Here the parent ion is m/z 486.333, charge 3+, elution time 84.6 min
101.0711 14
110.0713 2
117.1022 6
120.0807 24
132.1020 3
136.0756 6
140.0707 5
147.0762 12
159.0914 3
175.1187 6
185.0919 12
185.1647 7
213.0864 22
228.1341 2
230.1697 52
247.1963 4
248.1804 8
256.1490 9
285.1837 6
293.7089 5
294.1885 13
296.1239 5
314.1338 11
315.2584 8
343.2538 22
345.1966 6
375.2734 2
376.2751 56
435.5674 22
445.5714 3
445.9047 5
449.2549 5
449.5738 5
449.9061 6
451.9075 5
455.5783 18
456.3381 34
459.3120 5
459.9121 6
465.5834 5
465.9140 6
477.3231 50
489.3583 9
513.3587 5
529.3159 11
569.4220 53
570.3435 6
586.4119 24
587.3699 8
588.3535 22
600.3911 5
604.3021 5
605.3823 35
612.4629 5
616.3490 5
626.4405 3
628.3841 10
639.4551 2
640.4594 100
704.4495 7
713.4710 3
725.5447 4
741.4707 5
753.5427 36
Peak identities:
b4: 640.4594
y1: 376.2751
b3: 569.4220
tag ion: 230.1697
y2: 477.3231
b5: 753.5427
y3: 605.3823
b2: 456.3381
b1: 343.2538
y3-17: 588.3535
Imm-Q: 101.0711
y3-18^2: 294.1885
y3-18: 587.3699
a1: 315.2584
y4: 704.4495
y2-18: 459.3120
a4: 612.4629
a5: 725.5447
int(VQ): 228.1341
Peptide call: [+229.1629]-LLLALVQTK[+229.1629], probability 99%
Modifications: a TMT 6/10/11-plex tag on the N-terminus and a TMT 6/10/11-plex tag on K9
Calculated mass: 1455.9794 Da
Bonds covered: 8 of 8
Protein match: Annexin (ANXA2, I3KDQ2)
Residues: 179-187
Taxon: Oreochromis niloticus
Observed mass: 1455.977 Da
Residues the ladder does not order: none

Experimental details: Sample from Oreochromis niloticus niloticus. Conditions of this sample: fraction: 10. Peptides were generated by digestion with trypsin. Peptides were fragmented with HCD and the spectra were recorded on Q Exactive.